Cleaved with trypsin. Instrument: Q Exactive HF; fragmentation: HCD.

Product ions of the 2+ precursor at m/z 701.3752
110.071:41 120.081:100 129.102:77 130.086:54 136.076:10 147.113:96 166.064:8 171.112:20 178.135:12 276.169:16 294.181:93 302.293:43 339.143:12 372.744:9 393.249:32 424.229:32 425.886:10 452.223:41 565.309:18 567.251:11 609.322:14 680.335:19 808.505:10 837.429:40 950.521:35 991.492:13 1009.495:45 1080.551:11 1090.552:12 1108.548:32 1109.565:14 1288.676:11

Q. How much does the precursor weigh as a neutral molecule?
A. (m/z − 1.00728) × 2 = 1400.736 Da.

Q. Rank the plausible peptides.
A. IGSGHLDLTDVFK
Reliability: confident, 99%

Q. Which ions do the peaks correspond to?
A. y1 = 147.11; y2 = 294.18; y3 = 393.25; y5 = 609.32; y7 = 837.43; y8 = 950.52; b2 = 171.11; b5 = 452.22; b6 = 565.31; b7 = 680.34; b10 = 1009.50; b11 = 1108.55; y1-18 = 129.10; y1-17 = 130.09; y2-18 = 276.17; b10-18 = 991.49; b11-18 = 1090.55; a5 = 424.23; int GSGH = 339.14; immonium H = 110.07; immonium F = 120.08

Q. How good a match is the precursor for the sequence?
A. The mass error is +4.2 ppm, as the calculated m/z is 701.3723.

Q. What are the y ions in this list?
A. y1, y2, y3, y5, y7 and y8.

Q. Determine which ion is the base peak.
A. The peak at m/z 120.081 comes from immonium F, that is, the immonium ion of phenylalanine.